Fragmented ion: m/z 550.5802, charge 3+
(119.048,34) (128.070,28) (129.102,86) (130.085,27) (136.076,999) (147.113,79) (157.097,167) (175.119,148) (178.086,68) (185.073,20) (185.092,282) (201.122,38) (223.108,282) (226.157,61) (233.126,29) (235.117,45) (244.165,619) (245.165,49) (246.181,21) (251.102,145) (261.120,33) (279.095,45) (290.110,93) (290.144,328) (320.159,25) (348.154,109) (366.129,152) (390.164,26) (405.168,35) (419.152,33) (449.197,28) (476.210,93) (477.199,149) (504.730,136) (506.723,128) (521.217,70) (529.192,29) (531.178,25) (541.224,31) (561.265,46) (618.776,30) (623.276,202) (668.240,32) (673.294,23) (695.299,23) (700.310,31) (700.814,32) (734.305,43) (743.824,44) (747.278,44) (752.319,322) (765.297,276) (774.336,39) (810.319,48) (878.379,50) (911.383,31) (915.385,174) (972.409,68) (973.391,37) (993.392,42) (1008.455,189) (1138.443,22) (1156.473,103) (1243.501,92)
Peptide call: YSYDIPHTC(+57.02)GPDPK [confident]
Modifications: carbamidomethylation on C9; Theoretical neutral mass: 1648.7192 Da; Explained intensity: 50%; Bond coverage: 9 of 13; Protein match: Alpha-mannosidase 2 (Man2a1, P28494); Organism: Rattus norvegicus; Neutral mass: 1648.719 Da
Fragment assignments:
(119.048,34)[none] (128.070,28)[none] (129.102,86)[y1-H2O] (130.085,27)[y1-NH3] (136.076,999)[Y immonium] (147.113,79)[y1] (157.097,167)[none] (175.119,148)[none] (178.086,68)[none] (185.073,20)[none] (185.092,282)[none] (201.122,38)[none] (223.108,282)[a2] (226.157,61)[none] (233.126,29)[none] (235.117,45)[int(PH)] (244.165,619)[y2] (245.165,49)[none] (246.181,21)[none] (251.102,145)[b2] (261.120,33)[none] (279.095,45)[int(YD)] (290.110,93)[none] (290.144,328)[none] (320.159,25)[none] (348.154,109)[none] (366.129,152)[int(SYD)] (390.164,26)[none] (405.168,35)[none] (419.152,33)[none] (449.197,28)[none] (476.210,93)[none] (477.199,149)[none] (504.730,136)[y9^2+] (506.723,128)[none] (521.217,70)[none] (529.192,29)[b4] (531.178,25)[none] (541.224,31)[none] (561.265,46)[y10^2+] (618.776,30)[y11^2+] (623.276,202)[none] (668.240,32)[none] (673.294,23)[y6] (695.299,23)[none] (700.310,31)[y12^2+] (700.814,32)[y12^2+ 13C] (734.305,43)[none] (743.824,44)[y13^2+] (747.278,44)[none] (752.319,322)[b13^2+] (765.297,276)[none] (774.336,39)[y7] (810.319,48)[none] (878.379,50)[none] (911.383,31)[none] (915.385,174)[none] (972.409,68)[none] (973.391,37)[none] (993.392,42)[none] (1008.455,189)[y9] (1138.443,22)[none] (1156.473,103)[none] (1243.501,92)[none]

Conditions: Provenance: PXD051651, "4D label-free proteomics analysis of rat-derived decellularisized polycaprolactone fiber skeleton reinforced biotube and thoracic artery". The sample was prepared from Rattus norvegicus. Recorded for this sample: material: decellularized polycaprolactone fiber reinforced biotube. Protease: trypsin. Precursors were fragmented using HCD; instrument: Orbitrap Fusion.